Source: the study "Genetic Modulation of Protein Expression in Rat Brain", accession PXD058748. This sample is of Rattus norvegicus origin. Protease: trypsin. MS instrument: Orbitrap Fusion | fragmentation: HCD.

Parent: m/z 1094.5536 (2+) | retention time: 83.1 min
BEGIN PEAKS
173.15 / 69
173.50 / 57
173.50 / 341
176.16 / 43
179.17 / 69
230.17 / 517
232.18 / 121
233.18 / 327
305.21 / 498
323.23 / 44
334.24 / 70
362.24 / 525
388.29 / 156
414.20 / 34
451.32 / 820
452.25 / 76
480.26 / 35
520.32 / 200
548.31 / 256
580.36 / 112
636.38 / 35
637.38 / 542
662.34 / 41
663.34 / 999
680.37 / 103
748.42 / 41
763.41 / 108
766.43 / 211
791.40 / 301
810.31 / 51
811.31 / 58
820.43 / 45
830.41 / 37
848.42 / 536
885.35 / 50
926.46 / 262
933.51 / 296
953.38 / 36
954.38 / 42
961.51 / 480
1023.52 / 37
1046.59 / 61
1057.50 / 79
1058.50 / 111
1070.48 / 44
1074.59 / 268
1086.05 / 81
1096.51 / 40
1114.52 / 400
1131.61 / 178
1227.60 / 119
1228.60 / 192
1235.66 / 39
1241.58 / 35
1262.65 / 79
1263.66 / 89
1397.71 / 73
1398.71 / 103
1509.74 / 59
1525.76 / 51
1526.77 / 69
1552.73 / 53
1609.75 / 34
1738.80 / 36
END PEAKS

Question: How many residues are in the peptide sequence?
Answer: Its length is 14 residues.

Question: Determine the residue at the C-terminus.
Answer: K, that is, lysine.

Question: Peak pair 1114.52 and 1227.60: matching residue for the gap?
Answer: Delta = 113.08; match: leucine or isoleucine (L/I) (residue mass 113.08).

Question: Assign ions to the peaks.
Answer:
663.34: b3
451.32: y1
637.38: y3
848.42: b5
362.24: b1
305.21: cleaved tag
961.51: b6
1114.52: y7
791.40: b4
933.51: a6
1074.59: b7
926.46: y5
548.31: b2
766.43: y4
520.32: a2
1131.61: b8
1227.60: y8
580.36: y2
763.41: a4
1398.71: y10 M+1
1263.66: b9 M+1
1086.05: prec-NH3 2+
1057.50: y6
1262.65: b9
1397.71: y10
334.24: a1
1526.77: y11 M+1
1046.59: a7
1525.76: y11
820.43: a5
748.42: y4-H2O
662.34: y9-NH3 2+
1096.51: y7-H2O
830.41: b5-H2O
414.20: internal DQGL

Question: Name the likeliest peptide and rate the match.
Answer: (tmtpro)-GWDQGLLGMC(cam)EGEK(tmtpro) [0.99]

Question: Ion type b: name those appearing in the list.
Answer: b1, b2, b3, b4, b5, b6, b7, b8 and b9.

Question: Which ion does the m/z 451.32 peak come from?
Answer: m/z 451.32 corresponds to y1, i.e. the last residue (K), charge 1+.

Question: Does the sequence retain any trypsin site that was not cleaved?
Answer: None.